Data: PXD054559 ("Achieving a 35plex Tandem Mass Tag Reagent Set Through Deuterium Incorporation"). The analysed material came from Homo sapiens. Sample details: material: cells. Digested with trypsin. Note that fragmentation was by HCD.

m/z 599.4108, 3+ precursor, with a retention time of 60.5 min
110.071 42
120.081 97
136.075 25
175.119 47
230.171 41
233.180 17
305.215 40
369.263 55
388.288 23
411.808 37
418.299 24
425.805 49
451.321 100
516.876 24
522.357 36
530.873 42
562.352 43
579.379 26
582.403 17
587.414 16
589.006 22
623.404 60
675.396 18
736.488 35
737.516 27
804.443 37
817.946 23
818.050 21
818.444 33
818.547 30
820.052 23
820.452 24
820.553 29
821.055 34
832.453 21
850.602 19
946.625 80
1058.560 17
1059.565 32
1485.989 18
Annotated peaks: tag ion (305.215), b1²⁺ (369.263), b2²⁺ (425.805), y1 (451.321), y2 (522.357), b4²⁺ (530.873), b5²⁺ (587.414), y3 (623.404), y4 (736.488), b1 (737.516), b2 (850.602), y6 (946.625)
Best hit: (tmtpro)-K(tmtpro)IPLITAK(tmtpro) (99%)
Mods: a TMTpro tag on the N-terminus, a TMTpro tag on K1 and a TMTpro tag on K8 | Molecular formula: C66[13C]21H153N13[15N]6O19 | Monoisotopic mass: 1795.2117 Da | Backbone bonds with an ion: 6 of 7 | Protein match: YEATS domain-containing protein 2 (YEATS2, Q9ULM3) | Protein positions: 1160-1167 | Observed mass: 1795.211 Da